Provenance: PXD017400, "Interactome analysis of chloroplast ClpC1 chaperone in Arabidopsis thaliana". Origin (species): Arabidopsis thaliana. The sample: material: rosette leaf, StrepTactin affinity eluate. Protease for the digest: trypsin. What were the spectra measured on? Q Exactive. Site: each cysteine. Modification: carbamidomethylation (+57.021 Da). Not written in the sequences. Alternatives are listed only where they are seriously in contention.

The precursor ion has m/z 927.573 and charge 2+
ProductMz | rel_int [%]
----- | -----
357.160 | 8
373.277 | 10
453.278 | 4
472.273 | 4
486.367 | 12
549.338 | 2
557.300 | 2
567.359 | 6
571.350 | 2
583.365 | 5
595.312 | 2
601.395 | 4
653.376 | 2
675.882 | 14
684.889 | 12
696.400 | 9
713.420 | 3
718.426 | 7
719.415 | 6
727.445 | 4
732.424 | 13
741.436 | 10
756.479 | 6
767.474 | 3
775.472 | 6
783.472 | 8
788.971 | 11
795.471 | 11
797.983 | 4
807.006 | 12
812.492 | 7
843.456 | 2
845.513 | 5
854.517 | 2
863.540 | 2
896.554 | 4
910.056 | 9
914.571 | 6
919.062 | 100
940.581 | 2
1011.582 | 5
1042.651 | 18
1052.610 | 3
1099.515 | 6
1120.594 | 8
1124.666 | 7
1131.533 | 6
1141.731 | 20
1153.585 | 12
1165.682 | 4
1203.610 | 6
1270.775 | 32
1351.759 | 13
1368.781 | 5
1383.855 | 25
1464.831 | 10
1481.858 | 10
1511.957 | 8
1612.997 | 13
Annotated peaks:
mz,ion
373.28,y3
453.28,b4-H2O
486.37,y4
567.36,b5-NH3
601.40,y5
675.88,b12-H2O++
684.89,b12++
696.40,b6-NH3
713.42,b6
732.42,b13-H2O++
741.44,b13++
756.48,y13++
788.97,b14-H2O++
795.47,b7-NH3
797.98,b14++
807.01,y14++
812.49,b7
845.51,b15-H2O++
854.52,b15++
863.54,y15++
896.55,y8-H2O
914.57,y8
919.06,p-NH3++
940.58,b8
1042.65,y9
1052.61,b9-NH3
1141.73,y10
1165.68,b10-NH3
1270.78,y11
1351.76,b12-NH3
1368.78,b12
1383.86,y12
1464.83,b13-NH3
1481.86,b13
1511.96,y13
1613.00,y14
Leading candidate: QLTKLEVKEIADILLK, 99%
Modified residues: none; Formula: C85H152N20O25; Theoretical neutral mass: 1853.1238 Da; Matched intensity: 78%; Bonds covered: 13 of 15; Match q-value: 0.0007; Order not fixed by the main ion series: E9-A11